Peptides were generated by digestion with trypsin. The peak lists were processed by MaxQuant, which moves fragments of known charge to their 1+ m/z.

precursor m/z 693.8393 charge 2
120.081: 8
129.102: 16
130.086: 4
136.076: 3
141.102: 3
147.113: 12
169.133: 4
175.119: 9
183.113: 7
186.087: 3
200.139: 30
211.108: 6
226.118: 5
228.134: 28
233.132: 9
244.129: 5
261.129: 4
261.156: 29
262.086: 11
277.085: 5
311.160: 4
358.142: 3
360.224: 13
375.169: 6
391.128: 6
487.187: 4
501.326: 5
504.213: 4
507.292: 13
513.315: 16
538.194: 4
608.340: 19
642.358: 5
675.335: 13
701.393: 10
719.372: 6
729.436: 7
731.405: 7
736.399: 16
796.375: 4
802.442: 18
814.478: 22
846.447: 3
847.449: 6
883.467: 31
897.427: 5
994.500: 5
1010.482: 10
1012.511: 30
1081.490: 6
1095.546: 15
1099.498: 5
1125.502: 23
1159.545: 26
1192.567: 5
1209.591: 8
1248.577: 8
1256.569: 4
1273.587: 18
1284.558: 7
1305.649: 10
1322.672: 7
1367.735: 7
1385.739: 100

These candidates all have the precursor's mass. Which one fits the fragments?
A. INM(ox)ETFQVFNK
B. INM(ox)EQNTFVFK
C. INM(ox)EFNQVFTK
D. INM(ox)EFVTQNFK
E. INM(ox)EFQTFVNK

INM(ox)EFQTFVNK, choice E. Per candidate, the matched b and y ions number 10 for A, 8 for B, 9 for C, 9 for D and 13 for E.

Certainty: 99%
Fragment annotation: {"imm. F": 120.081, "y_1-H2O": 129.102, "y_1-NH3": 130.086, "y_1": 147.113, "a_2": 200.139, "b_2-NH3": 211.108, "b_2": 228.134, "y_2-NH3": 244.129, "y_2": 261.156, "int NM(ox)": 262.086, "int M(ox)E": 277.085, "b_3-NH3": 358.142, "y_3": 360.224, "b_3": 375.169, "int NM(ox)E": 391.128, "b_4-NH3": 487.187, "b_4": 504.213, "y_4": 507.292, "int NM(ox)EF": 538.194, "y_5": 608.340, "y_6-NH3": 719.372, "y_6": 736.399, "y_7": 883.467, "y_8-H2O": 994.500, "y_8": 1012.511, "y_9-CH4SO": 1095.546, "y_9": 1159.545, "y_10-CH4SO": 1209.591, "y_10-NH3": 1256.569, "y_10": 1273.587}